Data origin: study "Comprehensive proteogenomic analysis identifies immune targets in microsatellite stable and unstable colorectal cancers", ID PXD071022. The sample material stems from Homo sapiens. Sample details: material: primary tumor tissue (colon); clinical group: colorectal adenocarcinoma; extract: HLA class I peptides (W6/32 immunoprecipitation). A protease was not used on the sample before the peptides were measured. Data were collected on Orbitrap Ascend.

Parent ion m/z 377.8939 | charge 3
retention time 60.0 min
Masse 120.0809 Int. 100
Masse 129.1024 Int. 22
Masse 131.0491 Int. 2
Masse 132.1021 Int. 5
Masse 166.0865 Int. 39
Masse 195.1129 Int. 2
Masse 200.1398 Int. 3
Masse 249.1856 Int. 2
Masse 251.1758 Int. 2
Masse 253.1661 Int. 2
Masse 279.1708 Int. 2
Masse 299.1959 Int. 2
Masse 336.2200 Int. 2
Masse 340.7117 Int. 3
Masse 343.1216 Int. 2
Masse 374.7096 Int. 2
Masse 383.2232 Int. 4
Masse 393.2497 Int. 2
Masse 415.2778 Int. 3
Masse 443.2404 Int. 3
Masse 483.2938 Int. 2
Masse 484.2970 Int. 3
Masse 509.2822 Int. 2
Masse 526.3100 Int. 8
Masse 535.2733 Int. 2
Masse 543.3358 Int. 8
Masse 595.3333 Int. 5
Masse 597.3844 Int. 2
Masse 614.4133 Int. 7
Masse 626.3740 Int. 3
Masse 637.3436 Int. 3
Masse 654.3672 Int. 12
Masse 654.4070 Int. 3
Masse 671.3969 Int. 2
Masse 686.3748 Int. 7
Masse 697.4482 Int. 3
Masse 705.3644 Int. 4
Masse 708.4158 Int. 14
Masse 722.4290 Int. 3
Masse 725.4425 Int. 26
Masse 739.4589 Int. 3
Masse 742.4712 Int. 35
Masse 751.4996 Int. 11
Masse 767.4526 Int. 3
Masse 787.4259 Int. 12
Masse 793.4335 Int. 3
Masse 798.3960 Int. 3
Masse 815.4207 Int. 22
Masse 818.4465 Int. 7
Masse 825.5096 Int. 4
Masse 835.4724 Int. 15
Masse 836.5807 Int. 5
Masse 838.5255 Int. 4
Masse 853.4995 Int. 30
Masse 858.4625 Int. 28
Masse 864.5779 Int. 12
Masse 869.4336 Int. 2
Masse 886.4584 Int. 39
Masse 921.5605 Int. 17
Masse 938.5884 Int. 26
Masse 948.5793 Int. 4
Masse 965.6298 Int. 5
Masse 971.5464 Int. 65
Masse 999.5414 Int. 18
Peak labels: {"y1 +F": 166.09, "y2 +L": 279.17, "b2 +AK": 200.14, "b4 +QR": 484.30, "b5 +L": 597.38, "b5++": 299.20, "b6 +Q": 725.44, "b7 +Q": 853.50, "b6-NH3": 708.42, "b8-H2O": 948.58, "a6": 697.45, "a7": 825.51, "internal LQQL": 483.29, "internal QRLQ": 526.31, "F immonium": 120.08}
Candidates, best first:
* AKQRLQQLF: 0.99
Chemical formula: C51H86N16O13
Theoretical neutral mass: 1130.6560 Da
Error: +3.4 ppm
Matched intensity: 35%
Bond coverage: 6 of 8
Species: Homo sapiens
Order not fixed by the main ion series: A1-K2, Q3-R4